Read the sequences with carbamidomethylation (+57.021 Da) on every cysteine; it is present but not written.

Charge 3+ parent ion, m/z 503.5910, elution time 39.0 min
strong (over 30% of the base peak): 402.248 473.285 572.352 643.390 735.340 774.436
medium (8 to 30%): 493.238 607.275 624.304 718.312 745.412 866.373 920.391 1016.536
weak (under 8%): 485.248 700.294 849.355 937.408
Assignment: SYLENQMAVALGGR
Est. probability: 99%
Other candidates: none found
PTMs: none
Formula: C64H105N19O21S
Theoretical neutral mass: 1507.7453 Da
Precursor mass error: +3.9 ppm
Bond coverage: 7 of 13
Precursor neutral mass: 1507.751 Da
Annotated peaks: 402.248 (y4+), 473.285 (y5+), 493.238 (b4+), 572.352 (y6+), 607.275 (b5+), 643.390 (y7+), 718.312 (b6-NH3+), 735.340 (b6+), 774.436 (y8+), 849.355 (b7-NH3+), 866.373 (b7+), 920.391 (b8-NH3+), 937.408 (b8+), 1016.536 (y10+)

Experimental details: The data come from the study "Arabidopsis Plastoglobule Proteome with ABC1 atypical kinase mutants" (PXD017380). organism=Arabidopsis thaliana. Sample conditions: strain: Col-0; time: 2.5 weeks growth; medium: soil, 16 hour photoperiod. Proteolytic enzyme: trypsin. Instrument used: Q Exactive.